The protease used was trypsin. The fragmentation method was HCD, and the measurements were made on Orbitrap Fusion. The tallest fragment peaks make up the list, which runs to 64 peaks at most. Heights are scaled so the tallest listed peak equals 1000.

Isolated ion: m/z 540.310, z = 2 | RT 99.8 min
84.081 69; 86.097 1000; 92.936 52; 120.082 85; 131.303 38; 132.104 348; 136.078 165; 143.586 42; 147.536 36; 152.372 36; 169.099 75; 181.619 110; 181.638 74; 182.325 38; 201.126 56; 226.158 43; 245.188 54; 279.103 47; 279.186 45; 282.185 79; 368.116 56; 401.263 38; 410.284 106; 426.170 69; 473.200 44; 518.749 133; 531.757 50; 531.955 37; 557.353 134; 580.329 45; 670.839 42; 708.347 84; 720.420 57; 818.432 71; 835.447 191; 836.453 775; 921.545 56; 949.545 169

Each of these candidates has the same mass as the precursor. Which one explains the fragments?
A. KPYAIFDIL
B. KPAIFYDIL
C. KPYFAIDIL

(B)
Matching b and y ions: 5 for A, 7 for B and 5 for C.

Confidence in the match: 0.99
Fragment matches: 84.081 is Imm-K-NH3 | 86.097 is Imm-L/I | 120.082 is Imm-F | 132.104 is y1 | 136.078 is Imm-Y | 169.099 is internal PA | 226.158 is b2 | 245.188 is y2 | 279.103 is internal YD | 279.186 is b3-H2O | 282.185 is internal PAI | 410.284 is b4 | 426.170 is internal FYD | 557.353 is b5 | 720.420 is b6 | 835.447 is b7